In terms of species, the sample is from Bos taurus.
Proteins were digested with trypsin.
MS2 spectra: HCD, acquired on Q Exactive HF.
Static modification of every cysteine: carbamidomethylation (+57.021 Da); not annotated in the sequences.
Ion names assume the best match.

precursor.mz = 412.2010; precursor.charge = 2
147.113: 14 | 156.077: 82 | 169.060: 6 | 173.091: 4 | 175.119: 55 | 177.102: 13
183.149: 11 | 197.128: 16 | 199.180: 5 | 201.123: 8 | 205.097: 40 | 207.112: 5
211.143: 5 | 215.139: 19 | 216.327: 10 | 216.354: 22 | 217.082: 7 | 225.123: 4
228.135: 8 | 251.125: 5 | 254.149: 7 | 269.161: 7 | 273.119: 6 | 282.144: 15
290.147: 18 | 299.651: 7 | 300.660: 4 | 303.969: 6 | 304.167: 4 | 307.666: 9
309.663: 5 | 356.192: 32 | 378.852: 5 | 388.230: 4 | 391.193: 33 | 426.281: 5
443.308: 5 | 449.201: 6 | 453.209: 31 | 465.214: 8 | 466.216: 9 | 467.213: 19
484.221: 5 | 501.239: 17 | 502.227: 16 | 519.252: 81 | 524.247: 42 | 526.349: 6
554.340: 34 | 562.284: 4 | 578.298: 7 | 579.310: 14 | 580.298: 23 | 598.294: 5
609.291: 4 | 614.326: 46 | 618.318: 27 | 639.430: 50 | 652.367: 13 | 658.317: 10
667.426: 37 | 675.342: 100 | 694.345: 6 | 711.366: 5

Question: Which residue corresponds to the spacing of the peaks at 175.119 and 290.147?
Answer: A gap of 115.028 fits aspartate (D), residue mass 115.027.

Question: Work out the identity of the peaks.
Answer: y1 +R at 175.119; y2 +D at 290.147; y3 +Y at 453.209; y4 +A at 524.247; y6 +GL at 694.345; y2-NH3 at 273.119; b2-H2O at 169.060; b3-H2O at 282.144

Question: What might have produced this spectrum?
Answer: {"EGLAYDR": "confident, 98%"}

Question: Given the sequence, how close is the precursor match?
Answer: +0.3 ppm, based on a calculated m/z of 412.2009.